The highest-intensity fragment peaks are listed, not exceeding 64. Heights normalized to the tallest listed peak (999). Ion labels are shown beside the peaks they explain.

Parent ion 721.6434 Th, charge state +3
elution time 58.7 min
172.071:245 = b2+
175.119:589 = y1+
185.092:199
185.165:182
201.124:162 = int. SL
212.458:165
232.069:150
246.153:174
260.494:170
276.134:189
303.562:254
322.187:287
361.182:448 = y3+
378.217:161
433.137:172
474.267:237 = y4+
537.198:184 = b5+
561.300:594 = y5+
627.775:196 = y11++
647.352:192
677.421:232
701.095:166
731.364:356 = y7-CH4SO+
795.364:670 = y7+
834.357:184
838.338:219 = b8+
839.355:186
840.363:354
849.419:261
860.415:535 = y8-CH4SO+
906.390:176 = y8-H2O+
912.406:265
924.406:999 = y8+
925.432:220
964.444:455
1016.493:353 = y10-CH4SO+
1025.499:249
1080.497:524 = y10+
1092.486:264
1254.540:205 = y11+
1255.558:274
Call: NGSYDIGMAC(pam)GVESM(ox)SLADR
Posterior probability: 99%
PTMs: propionamide on C10 and oxidation on M15; Formula: C86H139N25O34S3; Calculated mass: 2161.9078 Da; Residues the ladder does not order: N1-G2, S3-D5, I6-M8, G11-V12, S14-M15, A18-D19

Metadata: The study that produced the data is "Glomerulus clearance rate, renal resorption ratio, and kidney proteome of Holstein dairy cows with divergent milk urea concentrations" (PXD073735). Sample organism: Bos taurus. The peptides come from proteins digested with trypsin. The data come from Q Exactive HF.